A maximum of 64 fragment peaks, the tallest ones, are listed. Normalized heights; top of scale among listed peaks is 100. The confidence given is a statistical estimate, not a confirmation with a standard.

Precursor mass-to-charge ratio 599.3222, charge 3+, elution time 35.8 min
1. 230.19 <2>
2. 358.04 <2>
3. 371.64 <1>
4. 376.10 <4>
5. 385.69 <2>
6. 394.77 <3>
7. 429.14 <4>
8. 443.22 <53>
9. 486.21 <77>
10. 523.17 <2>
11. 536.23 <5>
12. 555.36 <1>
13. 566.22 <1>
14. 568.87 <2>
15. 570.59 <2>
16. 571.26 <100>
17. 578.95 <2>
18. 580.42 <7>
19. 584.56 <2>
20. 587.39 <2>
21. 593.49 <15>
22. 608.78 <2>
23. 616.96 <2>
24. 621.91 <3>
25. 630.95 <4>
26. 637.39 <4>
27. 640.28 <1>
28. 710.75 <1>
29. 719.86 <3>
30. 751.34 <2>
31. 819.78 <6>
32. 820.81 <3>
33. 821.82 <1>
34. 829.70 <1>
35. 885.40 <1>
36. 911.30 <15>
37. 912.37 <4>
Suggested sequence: (tmt)-RGTILDC(cam)NTC(cam)K(tmt)
Est. probability: 0.99
Elemental formula: C68[13C]8H132N20[15N]2O23S2 | Intensity explained: 62% | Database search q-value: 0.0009 | Protein's organism: Homo sapiens
Interpreted peaks: 536.23 is y2 | 637.39 is y3 | 751.34 is y4 | 911.30 is y5 | 523.17 is b7++ | 580.42 is b8++ | 630.95 is b9++ | 571.26 is b8-H2O++ | 621.91 is b9-H2O++ | 443.22 is b2 or b6++ | 593.49 is precursor-H2O+++ | 912.37 is y5 M+1

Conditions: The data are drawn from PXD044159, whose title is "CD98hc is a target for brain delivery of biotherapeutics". The sample is from Homo sapiens. For digestion, trypsin was used. The peptide ions were fragmented by CID; the mass spectrometer was Orbitrap Fusion. Low-resolution MS/MS; allow 0.5 m/z on fragment masses.